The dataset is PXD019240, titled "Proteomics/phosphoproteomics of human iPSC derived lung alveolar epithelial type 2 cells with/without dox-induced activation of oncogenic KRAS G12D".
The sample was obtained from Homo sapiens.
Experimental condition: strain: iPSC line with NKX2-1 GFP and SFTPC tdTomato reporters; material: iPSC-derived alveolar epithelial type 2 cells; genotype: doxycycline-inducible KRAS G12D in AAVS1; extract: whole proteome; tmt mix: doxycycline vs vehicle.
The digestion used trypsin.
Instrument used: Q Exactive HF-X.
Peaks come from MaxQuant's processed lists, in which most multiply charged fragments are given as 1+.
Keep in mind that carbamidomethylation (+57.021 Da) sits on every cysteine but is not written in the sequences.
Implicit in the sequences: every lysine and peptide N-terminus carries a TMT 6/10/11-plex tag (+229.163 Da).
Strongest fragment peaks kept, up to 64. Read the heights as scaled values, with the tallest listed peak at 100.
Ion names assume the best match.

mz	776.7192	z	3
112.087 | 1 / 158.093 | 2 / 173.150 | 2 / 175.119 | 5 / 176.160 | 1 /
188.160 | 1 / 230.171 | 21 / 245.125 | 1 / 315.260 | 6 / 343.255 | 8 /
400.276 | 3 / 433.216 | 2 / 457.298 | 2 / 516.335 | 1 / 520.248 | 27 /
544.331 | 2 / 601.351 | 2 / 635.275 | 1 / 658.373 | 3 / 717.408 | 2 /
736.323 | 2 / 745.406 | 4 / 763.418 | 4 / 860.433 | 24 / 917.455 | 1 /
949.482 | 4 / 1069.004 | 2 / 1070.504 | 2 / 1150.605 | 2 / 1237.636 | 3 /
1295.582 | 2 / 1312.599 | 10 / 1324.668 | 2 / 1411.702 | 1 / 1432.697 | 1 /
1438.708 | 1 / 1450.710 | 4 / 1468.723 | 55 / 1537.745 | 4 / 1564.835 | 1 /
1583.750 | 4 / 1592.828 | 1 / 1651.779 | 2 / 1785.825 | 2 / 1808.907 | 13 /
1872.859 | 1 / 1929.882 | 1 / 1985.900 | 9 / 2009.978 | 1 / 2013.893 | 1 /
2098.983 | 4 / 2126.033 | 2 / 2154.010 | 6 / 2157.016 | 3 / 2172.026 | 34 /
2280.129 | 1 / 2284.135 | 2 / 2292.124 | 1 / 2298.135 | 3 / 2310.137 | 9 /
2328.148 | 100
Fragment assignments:
175.119 → y1 +R
433.216 → y5
520.248 → y6 +S
635.275 → y7 +D
736.323 → y8 +T
1150.605 → y10 +GK
1237.636 → y11 +S
1324.668 → y12 +S
1411.702 → y13 +S
1468.723 → y14 +G
1583.750 → y15 +N[Deamidated]
1985.900 → y21
343.255 → b1 +L
400.276 → b2 +G
457.298 → b3 +G
544.331 → b4 +S
601.351 → b5 +G
658.373 → b6 +G
745.406 → b7 +S
860.433 → b8 +N[Deamidated]
917.455 → b9 +G
1592.828 → b14
1808.907 → b16 +TD
2009.978 → b19 +SGG
158.093 → y1-NH3
245.125 → y2-NH3
1450.710 → y14-H2O
1069.004 → b21-NH3++
315.260 → a1
516.335 → a4
717.408 → a7
1564.835 → a14
2328.148 → p
112.087 → R-NH3 immonium
230.171 → tag ion
Best match: LGGSGGSN[Deamidated]GSSSGKTDSGGGSR [0.99]
Modified residues: deamidation on N8
Calculated monoisotopic mass: 2327.1355 Da
Intensity explained: 75%
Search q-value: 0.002
Neutral mass: 2327.136 Da